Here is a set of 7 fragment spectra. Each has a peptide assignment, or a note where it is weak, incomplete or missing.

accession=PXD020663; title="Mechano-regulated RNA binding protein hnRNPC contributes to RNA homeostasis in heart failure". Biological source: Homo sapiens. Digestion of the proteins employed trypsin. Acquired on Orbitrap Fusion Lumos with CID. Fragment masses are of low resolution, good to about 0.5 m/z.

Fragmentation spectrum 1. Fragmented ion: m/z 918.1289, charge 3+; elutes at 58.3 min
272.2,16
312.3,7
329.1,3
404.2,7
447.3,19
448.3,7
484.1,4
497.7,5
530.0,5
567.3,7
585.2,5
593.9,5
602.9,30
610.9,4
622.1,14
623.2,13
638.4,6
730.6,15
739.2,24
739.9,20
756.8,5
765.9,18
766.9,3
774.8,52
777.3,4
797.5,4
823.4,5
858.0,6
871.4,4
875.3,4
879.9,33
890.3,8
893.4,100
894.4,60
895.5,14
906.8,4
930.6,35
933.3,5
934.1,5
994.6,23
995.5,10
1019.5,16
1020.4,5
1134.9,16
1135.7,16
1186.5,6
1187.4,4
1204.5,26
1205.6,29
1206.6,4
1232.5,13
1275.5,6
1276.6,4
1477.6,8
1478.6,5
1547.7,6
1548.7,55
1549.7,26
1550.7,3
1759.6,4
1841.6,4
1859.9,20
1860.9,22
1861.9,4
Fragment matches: 272.2 is y2 +PR; 484.1 is y4 +PD; 585.2 is y5 +T; 893.4 is y8 +PPN; 447.3 is y8^2+; 994.6 is y9 +T; 497.7 is y9^2+; 1204.5 is y11 +PL; 602.9 is y11^2+; 1275.5 is y12 +A; 638.4 is y12^2+; 404.2 is b1 +[TMTpro]-V; 777.3 is b5; 1019.5 is b7 +LE; 1477.6 is b12; 739.2 is b12^2+; 1548.7 is b13 +A; 774.8 is b13^2+; 823.4 is b14^2+ +P; 879.9 is b15^2+ +L; 1859.9 is b16 +T; 930.6 is b16^2+; 1134.9 is b20^2+; 875.3 is y8-18; 1186.5 is y11-18; 730.6 is b12-18^2+; 765.9 is b13-18^2+; 1232.5 is b22-18^2+ or b22-17^2+; 894.4 is y8 M+1; 995.5 is y9 M+1; 1020.4 is b7 M+1; 1187.4 is y11-18 M+1; 1276.6 is y12 M+1; 1478.6 is b12 M+1; 1549.7 is b13 M+1; 1860.9 is b16 M+1
Candidates:
1. [TMTpro]-VDGSNLEGGSQQ[Deamidated]APLTPPNTPDPR: 0.65
2. [TMTpro]-VDGSNLEGGSQ[Deamidated]QAPLTPPNTPDPR: 0.35
Localization is not certain.
Species: Homo sapiens

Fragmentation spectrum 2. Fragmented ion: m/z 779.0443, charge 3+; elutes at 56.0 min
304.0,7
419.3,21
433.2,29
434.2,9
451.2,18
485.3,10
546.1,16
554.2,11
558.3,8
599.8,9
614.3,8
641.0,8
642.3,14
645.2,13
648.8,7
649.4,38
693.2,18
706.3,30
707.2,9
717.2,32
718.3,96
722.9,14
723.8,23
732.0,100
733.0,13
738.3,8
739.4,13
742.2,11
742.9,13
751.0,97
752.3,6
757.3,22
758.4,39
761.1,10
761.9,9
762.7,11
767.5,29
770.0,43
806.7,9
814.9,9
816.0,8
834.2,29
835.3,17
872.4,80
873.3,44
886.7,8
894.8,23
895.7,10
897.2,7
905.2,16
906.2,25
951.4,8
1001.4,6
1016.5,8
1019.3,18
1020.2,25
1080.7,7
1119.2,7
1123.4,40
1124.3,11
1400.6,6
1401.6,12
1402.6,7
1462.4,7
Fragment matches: 304.0 is y2 +ER; 433.2 is y3 +E; 546.1 is y4 +I; 706.3 is y5 +C[Carbamidomethyl]; 834.2 is y6 +Q; 905.2 is y7 +A; 1019.3 is y8 +N; 1462.4 is y12; 732.0 is y12^2+; 419.3 is b1 +[TMTpro]-N; 645.2 is b3 +PE; 758.4 is b4 +L; 872.4 is b5 +N; 751.0 is b11^2+; 814.9 is b12^2+ +Q; 894.8 is b13^2+ +C[Carbamidomethyl]; 1080.7 is b16^2+ +IEE; 1001.4 is y8-18; 722.9 is y12-18^2+; 599.8 is b8-18^2+; 649.4 is b9-18^2+; 951.4 is b14^2+ or b6-18; 434.2 is y3 M+1; 707.2 is y5 M+1; 835.3 is y6 M+1; 873.3 is b5 M+1
Candidates:
1. [TMTpro]-NPELNPC[Carbamidomethyl]SVNAQC[Carbamidomethyl]IEER picked at isotope +1: 0.99
Chemical formula: C89[13C]7H157N27[15N]2O34S2; Species: Homo sapiens

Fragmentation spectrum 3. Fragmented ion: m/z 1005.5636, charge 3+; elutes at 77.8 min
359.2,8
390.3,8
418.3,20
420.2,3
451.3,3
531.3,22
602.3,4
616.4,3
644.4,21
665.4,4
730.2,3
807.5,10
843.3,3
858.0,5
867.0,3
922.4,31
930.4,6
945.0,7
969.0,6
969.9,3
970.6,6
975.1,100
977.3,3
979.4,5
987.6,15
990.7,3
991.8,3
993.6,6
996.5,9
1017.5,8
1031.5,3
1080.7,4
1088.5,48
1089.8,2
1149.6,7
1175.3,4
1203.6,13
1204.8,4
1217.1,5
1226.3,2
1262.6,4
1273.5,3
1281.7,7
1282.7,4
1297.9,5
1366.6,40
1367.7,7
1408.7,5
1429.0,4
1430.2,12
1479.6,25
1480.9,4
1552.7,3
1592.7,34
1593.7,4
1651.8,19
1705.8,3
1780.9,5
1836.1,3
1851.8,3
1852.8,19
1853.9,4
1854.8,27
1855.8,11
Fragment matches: 451.3 is y1 +K[TMTpro]; 665.4 is y3 +TI; 996.5 is y6 +SML; 1281.7 is y9 +PTS; 1297.9 is y21^2+; 420.2 is b1 +[TMTpro]-D; 867.0 is b13^2+; 1175.3 is b19^2+; 970.6 is b6-18; 807.5 is b12-18^2+; 858.0 is b13-18^2+; 1282.7 is y9 M+1
Candidates:
1. [TMTpro]-DIRPSDITQITSTPTSSMLTIK[TMTpro] picked at isotope +1: 0.75
2. none of these: 0.25

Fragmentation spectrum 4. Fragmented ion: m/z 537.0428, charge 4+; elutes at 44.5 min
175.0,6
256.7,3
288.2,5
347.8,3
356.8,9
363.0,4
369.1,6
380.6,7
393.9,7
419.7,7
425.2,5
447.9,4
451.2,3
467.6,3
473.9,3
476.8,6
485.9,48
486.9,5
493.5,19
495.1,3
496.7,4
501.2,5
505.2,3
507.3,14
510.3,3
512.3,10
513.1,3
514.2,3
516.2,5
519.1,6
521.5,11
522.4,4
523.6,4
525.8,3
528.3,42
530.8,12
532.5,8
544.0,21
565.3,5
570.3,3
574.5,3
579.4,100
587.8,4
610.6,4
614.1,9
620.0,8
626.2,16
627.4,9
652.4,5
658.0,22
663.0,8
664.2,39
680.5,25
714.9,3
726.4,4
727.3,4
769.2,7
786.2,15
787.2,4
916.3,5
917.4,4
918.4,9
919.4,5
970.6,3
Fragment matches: 175.0 is y1 +R; 288.2 is y2 +L; 425.2 is y3 +H; 512.3 is y4 +S; 626.2 is y5 +N; 786.2 is y6 +C[Carbamidomethyl]; 493.5 is b3^2+ +[TMTpro]-K[TMTpro]TF; 544.0 is b4^2+ +T; 579.4 is b5^2+ +A; 680.5 is b6^2+ +W[Oxidation]; 658.0 is b11^3+; 485.9 is y7-18^2+; 532.5 is precursor-18^4+; 513.1 is y4 M+1; 787.2 is y6 M+1
Candidates:
1. [TMTpro]-K[TMTpro]TFTAW[Oxidation]C[Carbamidomethyl]NSHLR: 0.75
2. none of these: 0.25

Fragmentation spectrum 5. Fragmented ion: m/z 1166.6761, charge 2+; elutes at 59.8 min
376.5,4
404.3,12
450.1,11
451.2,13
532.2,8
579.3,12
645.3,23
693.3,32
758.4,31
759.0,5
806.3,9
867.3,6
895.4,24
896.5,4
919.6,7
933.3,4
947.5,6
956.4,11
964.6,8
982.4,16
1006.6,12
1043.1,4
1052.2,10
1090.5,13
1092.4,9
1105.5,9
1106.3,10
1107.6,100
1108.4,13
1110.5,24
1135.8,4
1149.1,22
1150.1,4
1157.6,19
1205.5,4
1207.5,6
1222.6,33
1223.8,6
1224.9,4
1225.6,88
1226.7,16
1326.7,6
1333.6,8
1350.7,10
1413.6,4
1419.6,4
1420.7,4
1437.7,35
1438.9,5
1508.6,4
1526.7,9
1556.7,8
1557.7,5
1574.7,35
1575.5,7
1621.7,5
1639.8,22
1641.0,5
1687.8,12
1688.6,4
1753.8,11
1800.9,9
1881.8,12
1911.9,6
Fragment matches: 451.2 is y1 +K[TMTpro]; 579.3 is y2 +Q; 693.3 is y3 +N; 806.3 is y4 +I; 919.6 is y5 +L; 1006.6 is y6 +S; 1107.6 is y7 +T; 1222.6 is y8 +N[Deamidated]; 1350.7 is y9 +Q; 1437.7 is y10 +S; 1574.7 is y11 +H; 1687.8 is y12 +L; 1800.9 is y13 +L; 404.3 is b1 +[TMTpro]-V; 532.2 is b2 +Q; 645.3 is b3 +L; 758.4 is b4 +L; 895.4 is b5 +H; 982.4 is b6 +S; 1110.5 is b7 +Q; 1225.6 is b8 +N[Deamidated]; 1326.7 is b9 +T; 1413.6 is b10 +S; 1526.7 is b11 +L; 1639.8 is b12 +I; 1753.8 is b13 +N; 1881.8 is b14 +Q; 1090.5 is y7-17; 1205.5 is y8-17; 1333.6 is y9-17; 1419.6 is y10-18; 1420.7 is y10-17; 1556.7 is y11-18; 1911.9 is y14-17; 964.6 is b6-18; 1207.5 is b8-18; 1621.7 is b12-18; 867.3 is a5; 1157.6 is precursor-18^2+; 896.5 is b5 M+1; 1108.4 is y7 M+1; 1223.8 is y8 M+1; 1226.7 is b8 M+1; 1438.9 is y10 M+1; 1575.5 is y11 M+1; 1641.0 is b12 M+1; 1688.6 is y12 M+1
Candidates:
1. [TMTpro]-VQLLHSQN[Deamidated]TSLINQK[TMTpro]: 0.98
Chemical formula: C90[13C]14H176N24[15N]4O31

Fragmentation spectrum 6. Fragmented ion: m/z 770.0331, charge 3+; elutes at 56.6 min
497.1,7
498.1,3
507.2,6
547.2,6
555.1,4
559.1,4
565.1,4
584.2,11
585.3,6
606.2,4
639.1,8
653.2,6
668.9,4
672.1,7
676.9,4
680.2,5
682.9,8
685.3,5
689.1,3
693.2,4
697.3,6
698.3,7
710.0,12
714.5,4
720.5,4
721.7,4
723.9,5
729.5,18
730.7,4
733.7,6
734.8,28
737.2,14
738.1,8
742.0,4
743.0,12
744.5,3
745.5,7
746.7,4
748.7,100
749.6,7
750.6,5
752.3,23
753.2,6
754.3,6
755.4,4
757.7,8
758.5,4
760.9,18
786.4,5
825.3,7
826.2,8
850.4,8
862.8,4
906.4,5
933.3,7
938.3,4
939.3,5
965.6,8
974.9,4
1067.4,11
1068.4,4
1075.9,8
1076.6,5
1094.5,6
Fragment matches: 584.2 is y5; 697.3 is y6 +L; 825.3 is y7 +Q; 565.1 is b2 +[TMTpro]-ME; 737.2 is b4 +GD; 850.4 is b5 +L; 1094.5 is b7 +N[Deamidated]E; 1067.4 is y9 or b16^2+; 738.1 is b4 M+1
Candidates:
1. [TMTpro]-MEGDLN[Deamidated]EM[Oxidation]EIQLSHANR: 0.80
2. [TMTpro]-MEGDLNEM[Oxidation]EIQ[Deamidated]LSHANR: 0.15
Localization is not certain.

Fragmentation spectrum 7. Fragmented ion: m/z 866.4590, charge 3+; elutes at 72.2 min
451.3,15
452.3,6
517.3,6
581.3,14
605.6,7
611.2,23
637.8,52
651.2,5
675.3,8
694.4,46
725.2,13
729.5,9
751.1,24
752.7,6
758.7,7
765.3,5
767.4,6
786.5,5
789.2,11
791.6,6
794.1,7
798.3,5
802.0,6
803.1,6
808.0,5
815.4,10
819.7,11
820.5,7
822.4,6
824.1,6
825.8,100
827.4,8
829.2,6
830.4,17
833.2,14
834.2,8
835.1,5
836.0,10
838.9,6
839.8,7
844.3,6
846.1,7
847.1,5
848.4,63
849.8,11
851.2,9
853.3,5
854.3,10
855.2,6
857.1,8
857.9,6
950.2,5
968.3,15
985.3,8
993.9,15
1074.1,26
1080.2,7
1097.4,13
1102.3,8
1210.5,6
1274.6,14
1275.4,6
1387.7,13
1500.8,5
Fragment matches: 451.3 is y1 +K[TMTpro]; 611.2 is y2 +C[Carbamidomethyl]; 725.2 is y3 +N; 853.3 is y4 +Q; 968.3 is y5 +D; 1097.4 is y6 +E; 1210.5 is y7 +L; 605.6 is y7^2+; 517.3 is b5^2+; 581.3 is b6^2+ +Q; 1274.6 is b7 +I; 637.8 is b7^2+; 1387.7 is b8 +I; 694.4 is b8^2+; 1500.8 is b9 +L; 751.1 is b9^2+; 815.4 is b10^2+ +E; 993.9 is b13^2+ +DQN; 1074.1 is b14^2+ +C[Carbamidomethyl]; 452.3 is y1 M+1; 1275.4 is b7 M+1
Candidates:
1. [TMTpro]-K[Succinyl]LEEEQIILEDQNC[Carbamidomethyl]K[TMTpro]: 0.85
2. none of these: 0.15
Chemical formula: C99[13C]14H187N23[15N]4O39S; Species: Homo sapiens